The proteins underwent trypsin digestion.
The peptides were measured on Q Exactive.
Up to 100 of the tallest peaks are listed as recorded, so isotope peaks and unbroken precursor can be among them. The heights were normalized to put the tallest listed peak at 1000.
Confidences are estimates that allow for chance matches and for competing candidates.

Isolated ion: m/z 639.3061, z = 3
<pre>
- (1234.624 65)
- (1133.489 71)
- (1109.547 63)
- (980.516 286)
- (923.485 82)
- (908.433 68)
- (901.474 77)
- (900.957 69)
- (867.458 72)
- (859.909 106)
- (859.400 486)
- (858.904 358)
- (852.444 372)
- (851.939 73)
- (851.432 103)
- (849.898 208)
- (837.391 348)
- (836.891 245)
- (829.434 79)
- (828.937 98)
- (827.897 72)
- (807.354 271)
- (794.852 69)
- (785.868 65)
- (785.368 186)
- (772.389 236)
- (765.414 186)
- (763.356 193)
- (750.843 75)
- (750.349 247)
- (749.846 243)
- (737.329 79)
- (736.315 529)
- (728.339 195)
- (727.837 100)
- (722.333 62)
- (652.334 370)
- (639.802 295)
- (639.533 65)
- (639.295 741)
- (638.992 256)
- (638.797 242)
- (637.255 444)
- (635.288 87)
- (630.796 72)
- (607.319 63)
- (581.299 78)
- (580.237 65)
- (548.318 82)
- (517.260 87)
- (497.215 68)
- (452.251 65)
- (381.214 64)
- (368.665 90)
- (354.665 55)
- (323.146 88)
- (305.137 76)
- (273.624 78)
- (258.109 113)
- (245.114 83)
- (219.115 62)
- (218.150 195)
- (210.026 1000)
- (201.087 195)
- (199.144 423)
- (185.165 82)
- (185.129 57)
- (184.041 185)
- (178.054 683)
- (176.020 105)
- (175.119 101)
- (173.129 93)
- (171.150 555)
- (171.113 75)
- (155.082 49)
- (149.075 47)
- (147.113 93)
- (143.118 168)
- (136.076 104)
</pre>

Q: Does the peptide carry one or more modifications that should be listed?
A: Yes, it carries carbamidomethylation on C5.

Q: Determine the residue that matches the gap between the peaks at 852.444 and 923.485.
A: The two peaks differ by 71.041; this matches alanine (A), residue mass 71.037.

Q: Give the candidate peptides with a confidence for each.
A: {"HANPC[Carbamidomethyl]GVAEGASLAEAYAK": "99%"}

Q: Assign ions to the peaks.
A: 147.113 y1, 218.150 y2, 381.214 y3, 452.251 y4, 581.299 y5, 652.334 y6, 765.414 y7, 852.444 y8, 923.485 y9, 980.516 y10, 1109.547 y11, 323.146 b3, 580.237 b5, 637.255 b6, 736.315 b7, 368.665 b7++, 807.354 b8, 497.215 b10++, 305.137 b3-H2O, 1133.489 b12-H2O, 258.109 internal AEG, 136.076 Y immonium